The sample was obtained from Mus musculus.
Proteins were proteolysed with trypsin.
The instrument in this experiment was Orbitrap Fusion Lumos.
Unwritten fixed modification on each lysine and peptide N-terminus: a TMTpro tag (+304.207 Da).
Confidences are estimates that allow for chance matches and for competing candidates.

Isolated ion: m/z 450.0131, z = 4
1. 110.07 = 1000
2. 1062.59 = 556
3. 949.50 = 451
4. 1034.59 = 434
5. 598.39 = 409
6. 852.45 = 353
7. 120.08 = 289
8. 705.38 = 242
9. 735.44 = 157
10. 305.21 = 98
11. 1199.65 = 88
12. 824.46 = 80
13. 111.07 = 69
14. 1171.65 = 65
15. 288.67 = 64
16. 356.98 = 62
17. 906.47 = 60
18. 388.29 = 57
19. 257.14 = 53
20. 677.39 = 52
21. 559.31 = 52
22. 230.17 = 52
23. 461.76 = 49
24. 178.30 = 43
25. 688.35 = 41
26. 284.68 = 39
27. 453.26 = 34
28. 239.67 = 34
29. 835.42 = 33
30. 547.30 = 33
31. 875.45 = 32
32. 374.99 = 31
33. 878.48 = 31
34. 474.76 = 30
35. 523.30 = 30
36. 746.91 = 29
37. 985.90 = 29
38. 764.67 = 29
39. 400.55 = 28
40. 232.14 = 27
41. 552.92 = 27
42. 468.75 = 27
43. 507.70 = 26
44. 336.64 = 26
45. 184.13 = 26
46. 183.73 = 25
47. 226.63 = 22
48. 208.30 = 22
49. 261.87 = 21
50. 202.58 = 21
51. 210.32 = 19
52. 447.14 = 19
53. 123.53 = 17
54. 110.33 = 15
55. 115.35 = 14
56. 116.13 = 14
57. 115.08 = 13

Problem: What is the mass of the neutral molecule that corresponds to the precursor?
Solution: Result 1796.023 Da; calc: (m/z − 1.00728) × 4.

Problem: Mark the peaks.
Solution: [(598.39, "y2"), (735.44, "y3"), (288.67, "b2++"), (705.38, "b3"), (852.45, "b4"), (949.50, "b5"), (1062.59, "b6"), (1199.65, "b7"), (400.55, "b7+++"), (559.31, "b2-NH3"), (688.35, "b3-NH3"), (835.42, "b4-NH3"), (677.39, "a3"), (824.46, "a4"), (1034.59, "a6"), (1171.65, "a7"), (110.07, "imm H"), (120.08, "imm F"), (305.21, "intact tag"), (111.07, "imm H isotope")]

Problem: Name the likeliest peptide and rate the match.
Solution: RDEFPLHFK
Chance of being right: 99%
Competing matches: none

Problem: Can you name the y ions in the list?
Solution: y2 and y3.

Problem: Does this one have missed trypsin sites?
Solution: After R1; 1 in total.